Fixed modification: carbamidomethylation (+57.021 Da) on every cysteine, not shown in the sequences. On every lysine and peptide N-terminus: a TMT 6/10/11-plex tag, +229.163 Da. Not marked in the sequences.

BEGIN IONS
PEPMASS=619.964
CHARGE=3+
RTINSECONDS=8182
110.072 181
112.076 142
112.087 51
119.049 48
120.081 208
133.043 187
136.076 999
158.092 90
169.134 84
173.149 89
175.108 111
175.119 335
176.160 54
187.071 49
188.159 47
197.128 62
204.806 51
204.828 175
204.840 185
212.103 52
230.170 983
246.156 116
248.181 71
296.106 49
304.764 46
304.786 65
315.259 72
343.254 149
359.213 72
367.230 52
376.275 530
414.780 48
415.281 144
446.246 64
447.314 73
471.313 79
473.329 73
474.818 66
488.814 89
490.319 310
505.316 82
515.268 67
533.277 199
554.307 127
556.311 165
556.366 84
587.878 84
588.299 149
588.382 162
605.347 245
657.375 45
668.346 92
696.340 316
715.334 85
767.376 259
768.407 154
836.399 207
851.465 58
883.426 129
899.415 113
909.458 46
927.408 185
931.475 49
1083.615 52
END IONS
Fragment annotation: Imm-Y (136.076), tag ion (230.170), y1 (376.275), b4 (696.340), y2 (490.319), b5 (767.376), y3 (605.347), b3 (533.277), Imm-C(cam) (133.043), b6 (927.408), y4 (768.407), a6 (899.415), a4 (668.346), b1 (359.213), b3-H2O (515.268), b2 (446.246), y5 (931.475)
Best candidate: ESSYACYYDNK
Posterior probability: 99%
Modified residues: only the fixed ones
Molecular formula: C76[13C]8H122N16[15N]2O27S
Share of listed intensity explained: 51%
Backbone bonds with an ion: 10 of 10
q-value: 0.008
Protein: Hemoglobinase (A0A0A7MA39)
Residues: 215-225
Neutral mass: 1856.870 Da
Residues the ladder does not order: none

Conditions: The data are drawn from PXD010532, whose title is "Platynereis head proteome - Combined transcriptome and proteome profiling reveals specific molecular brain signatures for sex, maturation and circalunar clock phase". Organism of origin: Platynereis dumerilii. Sample details: material: head; time: immature; mixed in run: new moon and free-running full moon, immature heads. The enzyme used for digestion was trypsin. Fragment spectra were generated by HCD and measured on Q Exactive.